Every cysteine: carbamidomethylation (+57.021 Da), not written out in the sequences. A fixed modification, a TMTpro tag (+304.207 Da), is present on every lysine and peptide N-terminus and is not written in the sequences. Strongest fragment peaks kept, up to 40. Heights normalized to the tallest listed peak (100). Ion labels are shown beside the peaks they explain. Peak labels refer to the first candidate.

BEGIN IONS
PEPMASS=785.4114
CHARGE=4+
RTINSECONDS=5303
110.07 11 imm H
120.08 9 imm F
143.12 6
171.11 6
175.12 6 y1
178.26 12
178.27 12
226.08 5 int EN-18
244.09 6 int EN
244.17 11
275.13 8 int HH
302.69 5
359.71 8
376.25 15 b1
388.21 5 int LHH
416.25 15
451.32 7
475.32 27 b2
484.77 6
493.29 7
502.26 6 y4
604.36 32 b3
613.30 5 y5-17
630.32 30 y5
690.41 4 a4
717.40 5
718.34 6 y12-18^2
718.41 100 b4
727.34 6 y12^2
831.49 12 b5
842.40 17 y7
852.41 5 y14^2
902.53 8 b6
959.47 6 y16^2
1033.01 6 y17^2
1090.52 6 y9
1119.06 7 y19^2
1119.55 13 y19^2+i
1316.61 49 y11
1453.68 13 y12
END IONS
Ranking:
1. AVENLATAFTILHHPEFTPDQPTER, very high
PTMs: only the fixed ones
Molecular formula: C135[13C]7H217N35[15N]2O43
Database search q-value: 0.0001
Measured neutral mass: 3137.616 Da
Order taken from the database: T7-A8, T10-I11, L12-H13, P15-E16, F17-T18, P19-D20, P22-E24

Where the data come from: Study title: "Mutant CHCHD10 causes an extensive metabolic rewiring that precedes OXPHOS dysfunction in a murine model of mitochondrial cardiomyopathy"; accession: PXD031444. The sample originates from Mus musculus. The sample: material: heart. Proteolytic enzyme: trypsin. Acquisition: HCD on Orbitrap Fusion Lumos.